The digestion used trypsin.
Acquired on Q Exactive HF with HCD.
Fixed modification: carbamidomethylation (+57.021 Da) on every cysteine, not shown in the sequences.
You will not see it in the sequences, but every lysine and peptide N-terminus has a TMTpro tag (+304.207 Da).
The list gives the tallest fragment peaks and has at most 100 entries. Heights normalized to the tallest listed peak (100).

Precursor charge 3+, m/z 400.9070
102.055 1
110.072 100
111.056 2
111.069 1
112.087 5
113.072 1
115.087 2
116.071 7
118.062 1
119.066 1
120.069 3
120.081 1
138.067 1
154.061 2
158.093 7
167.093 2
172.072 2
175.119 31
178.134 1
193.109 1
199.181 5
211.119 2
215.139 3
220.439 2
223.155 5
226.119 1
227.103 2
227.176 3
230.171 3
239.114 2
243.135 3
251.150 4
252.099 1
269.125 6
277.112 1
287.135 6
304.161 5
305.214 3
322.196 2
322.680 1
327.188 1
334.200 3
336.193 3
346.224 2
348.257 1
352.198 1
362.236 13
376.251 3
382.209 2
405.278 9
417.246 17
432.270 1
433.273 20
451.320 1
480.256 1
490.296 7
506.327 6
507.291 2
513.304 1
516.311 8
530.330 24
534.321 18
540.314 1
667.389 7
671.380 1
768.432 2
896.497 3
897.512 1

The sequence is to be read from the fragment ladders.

The precursor at m/z 400.9070, charge 3+, has a neutral mass of 1199.699 Da.

The y ions, taken from the C-terminus, build up from water plus a proton (19.018):
y1 175.119: +156.101 = R
y2 304.161: +129.042 = E
y3 417.246: +113.085 = L/I
y4 530.330: +113.084 = L/I
y5 667.389: +137.059 = H
y6 768.432: +101.043 = T
MH+ minus the last y ion: 432.27 = a gap consistent with Q, or A + G, after taking off the terminal +304.21

Stepping through the b ions from the N-terminus, beginning from a proton (1.007):
b1 362.236: +361.229 = G with the terminal +304.21
b2 433.273: +71.037 = A
b3 534.321: +101.048 = T
b4 671.380: +137.059 = H

It matches GATHLLER, which is 1199.695 Da by calculation. The mass differences alone cannot distinguish L from I.

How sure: near certain, 99%
Annotation:
| m/z | ion |
|---|---|
| 110.072 | imm(H) |
| 175.119 | y1 |
| 530.330 | y4 |
| 433.273 | b2 |
| 534.321 | b3 |
| 417.246 | y3 |
| 362.236 | b1 |
| 405.278 | a2 |
| 516.311 | b3-H2O |
| 158.093 | y1-NH3 |
| 667.389 | y5 |
| 287.135 | y2-NH3 |
| 506.327 | a3 |
| 112.087 | imm(R-NH3) |
| 304.161 | y2 |
| 223.155 | int(HL-CO) |
| 199.181 | int(LL-CO) |
| 251.150 | int(HL) |
| 215.139 | int(LE-CO) |
| 227.176 | int(LL) |
| 336.193 | b4++ |
| 243.135 | int(LE) |
| 334.200 | y5++ |
| 305.214 | intact tag |
| 768.432 | y6 |
| 239.114 | int(TH) |
| 211.119 | int(TH-CO) |
| 352.198 | int(THL) |
| 102.055 | imm(E) |
| 513.304 | y4-NH3 |
| 671.380 | b4 |
| 327.188 | b4-H2O++ |